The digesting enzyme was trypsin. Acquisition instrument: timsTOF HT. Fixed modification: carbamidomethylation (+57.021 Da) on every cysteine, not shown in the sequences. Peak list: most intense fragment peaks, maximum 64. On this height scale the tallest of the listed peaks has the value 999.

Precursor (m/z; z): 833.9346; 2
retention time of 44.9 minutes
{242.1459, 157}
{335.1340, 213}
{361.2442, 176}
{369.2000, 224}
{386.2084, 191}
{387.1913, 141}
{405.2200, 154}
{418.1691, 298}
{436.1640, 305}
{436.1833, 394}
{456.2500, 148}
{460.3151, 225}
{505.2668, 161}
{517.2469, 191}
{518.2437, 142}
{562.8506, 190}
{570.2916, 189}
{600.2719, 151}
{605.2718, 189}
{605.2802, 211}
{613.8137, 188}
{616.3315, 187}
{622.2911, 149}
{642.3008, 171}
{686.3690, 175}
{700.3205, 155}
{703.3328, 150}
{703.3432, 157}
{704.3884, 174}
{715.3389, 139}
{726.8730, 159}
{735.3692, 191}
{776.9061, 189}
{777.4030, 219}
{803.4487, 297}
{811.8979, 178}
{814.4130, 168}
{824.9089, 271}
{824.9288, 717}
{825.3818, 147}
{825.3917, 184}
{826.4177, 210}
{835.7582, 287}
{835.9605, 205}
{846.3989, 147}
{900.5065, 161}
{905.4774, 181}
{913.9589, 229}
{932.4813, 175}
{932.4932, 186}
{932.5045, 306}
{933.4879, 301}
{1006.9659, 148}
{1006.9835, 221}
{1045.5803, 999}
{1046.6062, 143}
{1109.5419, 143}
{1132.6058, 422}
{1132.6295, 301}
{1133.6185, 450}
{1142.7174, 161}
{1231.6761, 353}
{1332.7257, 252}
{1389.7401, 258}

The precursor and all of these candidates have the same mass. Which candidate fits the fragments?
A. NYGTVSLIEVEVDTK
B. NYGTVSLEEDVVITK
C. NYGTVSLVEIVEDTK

Final answer: B, NYGTVSLEEDVVITK.

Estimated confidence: 99%
Matched peaks: 335.1340 (b3) | 361.2442 (y3) | 418.1691 (b4-H2O) | 436.1833 (b4) | 460.3151 (y4) | 517.2469 (b5-H2O) | 616.3315 (y11^2) | 622.2911 (b6) | 686.3690 (y13-H2O^2) | 735.3692 (b7) | 776.9061 (y14^2) | 777.4030 (y14^2+i) | 803.4487 (y7) | 824.9288 (precursor-H2O^2) | 846.3989 (b8-H2O) | 932.4932 (y8) | 1045.5803 (y9) | 1132.6058 (y10) | 1133.6185 (y10+i) | 1231.6761 (y11) | 1332.7257 (y12) | 1389.7401 (y13)